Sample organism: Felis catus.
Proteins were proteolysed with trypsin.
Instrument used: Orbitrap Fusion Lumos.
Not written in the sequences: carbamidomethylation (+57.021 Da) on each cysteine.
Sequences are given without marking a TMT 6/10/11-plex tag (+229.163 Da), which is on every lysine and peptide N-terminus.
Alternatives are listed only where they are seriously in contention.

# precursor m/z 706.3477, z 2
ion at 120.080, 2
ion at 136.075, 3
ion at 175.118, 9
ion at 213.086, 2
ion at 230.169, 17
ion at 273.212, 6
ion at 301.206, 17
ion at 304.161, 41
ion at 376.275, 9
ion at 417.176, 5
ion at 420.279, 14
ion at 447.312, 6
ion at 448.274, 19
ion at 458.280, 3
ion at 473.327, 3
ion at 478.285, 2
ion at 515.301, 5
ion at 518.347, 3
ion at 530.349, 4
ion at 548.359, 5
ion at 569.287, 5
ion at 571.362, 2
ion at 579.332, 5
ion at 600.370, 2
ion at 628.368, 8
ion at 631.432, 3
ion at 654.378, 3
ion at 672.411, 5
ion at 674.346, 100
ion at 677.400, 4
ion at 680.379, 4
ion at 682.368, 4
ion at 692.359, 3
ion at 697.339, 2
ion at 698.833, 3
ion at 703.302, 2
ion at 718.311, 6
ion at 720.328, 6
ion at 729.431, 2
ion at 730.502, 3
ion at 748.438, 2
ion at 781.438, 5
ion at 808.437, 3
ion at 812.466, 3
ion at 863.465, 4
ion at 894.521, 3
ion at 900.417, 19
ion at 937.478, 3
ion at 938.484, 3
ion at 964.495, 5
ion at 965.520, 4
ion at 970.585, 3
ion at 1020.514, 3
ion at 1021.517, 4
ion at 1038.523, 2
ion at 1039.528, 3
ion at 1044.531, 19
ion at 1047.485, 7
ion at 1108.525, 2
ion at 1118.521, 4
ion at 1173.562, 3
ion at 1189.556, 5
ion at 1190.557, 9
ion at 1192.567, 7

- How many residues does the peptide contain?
  Residues: 10.

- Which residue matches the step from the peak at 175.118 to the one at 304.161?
  Peak-to-peak difference 129.043; matches glutamate (E), residue mass 129.043.

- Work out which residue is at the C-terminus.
  R, arginine.

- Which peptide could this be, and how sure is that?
  AFPM(ox)PGFDER
Confidence: very high
Runners-up: none

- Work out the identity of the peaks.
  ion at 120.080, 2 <F immonium>
ion at 136.075, 3 <?>
ion at 175.118, 9 <y1>
ion at 213.086, 2 <?>
ion at 230.169, 17 <whole tag>
ion at 273.212, 6 <a1>
ion at 301.206, 17 <b1>
ion at 304.161, 41 <y2>
ion at 376.275, 9 <?>
ion at 417.176, 5 <internal PGFD>
ion at 420.279, 14 <a2>
ion at 447.312, 6 <?>
ion at 448.274, 19 <b2>
ion at 458.280, 3 <?>
ion at 473.327, 3 <?>
ion at 478.285, 2 <?>
ion at 515.301, 5 <?>
ion at 518.347, 3 <?>
ion at 530.349, 4 <?>
ion at 548.359, 5 <?>
ion at 569.287, 5 <?>
ion at 571.362, 2 <?>
ion at 579.332, 5 <?>
ion at 600.370, 2 <?>
ion at 628.368, 8 <?>
ion at 631.432, 3 <?>
ion at 654.378, 3 <?>
ion at 672.411, 5 <?>
ion at 674.346, 100 <b4-18>
ion at 677.400, 4 <?>
ion at 680.379, 4 <?>
ion at 682.368, 4 <?>
ion at 692.359, 3 <b4>
ion at 697.339, 2 <prec-18^2>
ion at 698.833, 3 <?>
ion at 703.302, 2 <y6-17>
ion at 718.311, 6 <?>
ion at 720.328, 6 <y6>
ion at 729.431, 2 <?>
ion at 730.502, 3 <?>
ion at 748.438, 2 <?>
ion at 781.438, 5 <?>
ion at 808.437, 3 <?>
ion at 812.466, 3 <?>
ion at 863.465, 4 <?>
ion at 894.521, 3 <?>
ion at 900.417, 19 <y8-64>
ion at 937.478, 3 <?>
ion at 938.484, 3 <?>
ion at 964.495, 5 <?>
ion at 965.520, 4 <?>
ion at 970.585, 3 <?>
ion at 1020.514, 3 <?>
ion at 1021.517, 4 <?>
ion at 1038.523, 2 <?>
ion at 1039.528, 3 <?>
ion at 1044.531, 19 <b8-64>
ion at 1047.485, 7 <y9-64>
ion at 1108.525, 2 <b8>
ion at 1118.521, 4 <?>
ion at 1173.562, 3 <?>
ion at 1189.556, 5 <?>
ion at 1190.557, 9 <?>
ion at 1192.567, 7 <?>
Probably co-isolated: TFTTQETITNAETAK (3+, m/z 705.38): y1 376.28, y2 447.31, b2 478.29, y3 548.36, b3 579.33, y4 677.40, b4 680.38, y5 748.44, b5 808.44, b6 937.48, b7 1038.52